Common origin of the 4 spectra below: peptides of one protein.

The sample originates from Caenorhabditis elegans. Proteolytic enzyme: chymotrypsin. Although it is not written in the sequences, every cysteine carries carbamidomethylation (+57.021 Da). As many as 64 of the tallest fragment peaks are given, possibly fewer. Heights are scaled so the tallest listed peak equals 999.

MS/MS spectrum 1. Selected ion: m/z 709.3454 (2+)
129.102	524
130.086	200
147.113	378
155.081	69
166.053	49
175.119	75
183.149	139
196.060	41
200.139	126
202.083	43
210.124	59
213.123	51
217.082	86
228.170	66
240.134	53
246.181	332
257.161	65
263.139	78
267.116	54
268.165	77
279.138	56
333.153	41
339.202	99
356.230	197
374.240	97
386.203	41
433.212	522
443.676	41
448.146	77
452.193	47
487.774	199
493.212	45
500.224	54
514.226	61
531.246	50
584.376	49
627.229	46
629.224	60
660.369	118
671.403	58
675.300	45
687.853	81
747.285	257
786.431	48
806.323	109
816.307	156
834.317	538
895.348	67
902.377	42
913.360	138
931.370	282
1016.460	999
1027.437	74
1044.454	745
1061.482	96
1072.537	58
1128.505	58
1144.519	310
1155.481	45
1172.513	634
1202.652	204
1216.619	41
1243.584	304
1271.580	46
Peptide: GGSNCRDSPIQVK (prob. 0.99)
Annotation: 147.113 [y1], 246.181 [y2], 374.240 [y3], 584.376 [y5], 671.403 [y6], 786.431 [y7], 1216.619 [y10], 202.083 [b3], 747.285 [b7], 834.317 [b8], 931.370 [b9], 1044.454 [b10], 1172.513 [b11], 1271.580 [b12], 129.102 [y1-H2O], 130.086 [y1-NH3], 228.170 [y2-H2O], 356.230 [y3-H2O], 816.307 [b8-H2O], 913.360 [b9-H2O], 1155.481 [b11-NH3], 806.323 [a8], 1016.460 [a10], 1144.519 [a11], 1243.584 [a12], 339.202 [int. PIQ]

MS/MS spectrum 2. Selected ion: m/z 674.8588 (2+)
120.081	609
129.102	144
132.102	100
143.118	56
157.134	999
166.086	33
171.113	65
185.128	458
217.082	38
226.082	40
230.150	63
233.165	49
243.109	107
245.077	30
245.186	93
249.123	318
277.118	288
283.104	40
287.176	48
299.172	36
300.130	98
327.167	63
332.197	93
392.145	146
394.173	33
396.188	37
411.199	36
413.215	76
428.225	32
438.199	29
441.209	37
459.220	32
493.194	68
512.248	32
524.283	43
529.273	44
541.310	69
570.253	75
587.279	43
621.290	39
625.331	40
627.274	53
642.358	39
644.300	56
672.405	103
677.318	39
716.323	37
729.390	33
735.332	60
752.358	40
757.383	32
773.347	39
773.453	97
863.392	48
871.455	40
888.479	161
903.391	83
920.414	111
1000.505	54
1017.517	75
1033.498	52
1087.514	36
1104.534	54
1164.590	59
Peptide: AIFEDTKNQGLL (prob. 0.99)
Annotation: 132.102 [y1], 245.186 [y2], 672.405 [y6], 773.453 [y7], 888.479 [y8], 1017.517 [y9], 1164.590 [y10], 185.128 [b2], 332.197 [b3], 677.318 [b6], 1104.534 [b10], 871.455 [y8-NH3], 1087.514 [b10-NH3], 157.134 [a2], 143.118 [int. GL-CO], 171.113 [int. GL], 217.082 [int. DT], 230.150 [int. TK], 243.109 [int. NQ], 245.077 [int. ED], 249.123 [int. FE-CO], 277.118 [int. FE], 299.172 [int. QGL], 300.130 [int. NQG], 392.145 [int. FED], 413.215 [int. NQGL], 428.225 [int. KNQG], 459.220 [int. DTKN], 493.194 [int. FEDT], 120.081 [immonium F]

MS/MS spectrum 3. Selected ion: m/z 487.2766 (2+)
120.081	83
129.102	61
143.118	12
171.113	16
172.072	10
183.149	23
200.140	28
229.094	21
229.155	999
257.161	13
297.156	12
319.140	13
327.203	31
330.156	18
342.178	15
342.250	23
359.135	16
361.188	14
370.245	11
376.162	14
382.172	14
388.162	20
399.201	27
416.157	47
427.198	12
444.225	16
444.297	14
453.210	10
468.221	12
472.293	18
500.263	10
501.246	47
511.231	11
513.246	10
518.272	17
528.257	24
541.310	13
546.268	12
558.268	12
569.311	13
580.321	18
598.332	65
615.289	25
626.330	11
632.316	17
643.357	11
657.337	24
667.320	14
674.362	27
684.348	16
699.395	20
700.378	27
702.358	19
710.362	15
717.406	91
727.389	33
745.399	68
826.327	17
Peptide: AKGIGNGFPL (prob. 0.99)
Annotation: 229.155 [y2], 200.140 [b2], 257.161 [b3], 370.245 [b4], 541.310 [b6], 598.332 [b7], 745.399 [b8], 580.321 [b7-H2O], 727.389 [b8-H2O], 342.250 [a4], 717.406 [a8], 143.118 [int. GI-CO], 171.113 [int. GI], 172.072 [int. GN], 229.094 [int. GNG], 319.140 [int. NGF], 342.178 [int. GIGN], 376.162 [int. GNGF], 120.081 [immonium F]

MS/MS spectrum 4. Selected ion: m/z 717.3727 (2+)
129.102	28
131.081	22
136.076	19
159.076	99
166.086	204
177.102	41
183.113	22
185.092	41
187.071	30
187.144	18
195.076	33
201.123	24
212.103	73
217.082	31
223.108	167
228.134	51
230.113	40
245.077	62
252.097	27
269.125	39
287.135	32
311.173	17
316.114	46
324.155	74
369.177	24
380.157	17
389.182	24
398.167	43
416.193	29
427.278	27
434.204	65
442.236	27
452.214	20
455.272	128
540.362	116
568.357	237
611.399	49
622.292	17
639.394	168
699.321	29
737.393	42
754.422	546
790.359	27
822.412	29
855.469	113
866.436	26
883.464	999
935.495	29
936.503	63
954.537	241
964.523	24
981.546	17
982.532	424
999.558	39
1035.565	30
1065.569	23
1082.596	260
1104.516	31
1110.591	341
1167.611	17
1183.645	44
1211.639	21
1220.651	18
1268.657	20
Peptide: RGGLAIADEVQTGF (prob. 0.99)
Annotation: 166.086 [y1], 223.108 [y2], 324.155 [y3], 452.214 [y4], 455.272 [b5], 568.357 [b6], 639.394 [b7], 754.422 [b8], 883.464 [b9], 442.236 [b9++], 982.532 [b10], 1110.591 [b11], 1211.639 [b12], 1268.657 [b13], 434.204 [y4-H2O], 737.393 [b8-NH3], 866.436 [b9-NH3], 964.523 [b10-H2O], 427.278 [a5], 540.362 [a6], 611.399 [a7], 855.469 [a9], 954.537 [a10], 1082.596 [a11], 1183.645 [a12], 131.081 [int. TG-CO], 159.076 [int. TG], 187.071 [int. AD], 212.103 [int. QT-H2O], 217.082 [int. DE-CO], 228.134 [int. VQ], 230.113 [int. QT], 245.077 [int. DE], 269.125 [int. QTG-H2O], 287.135 [int. QTG], 316.114 [int. ADE]

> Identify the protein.
Alanine--glyoxylate aminotransferase 2, mitochondrial (CELE_T09B4.8, O02158).

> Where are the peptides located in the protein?
GGSNCRDSPIQVK (174-186), RGGLAIADEVQTGF (253-266), AKGIGNGFPL (289-298), AIFEDTKNQGLL (394-405).

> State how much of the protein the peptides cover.
They cover 49 of 444 residues (11%).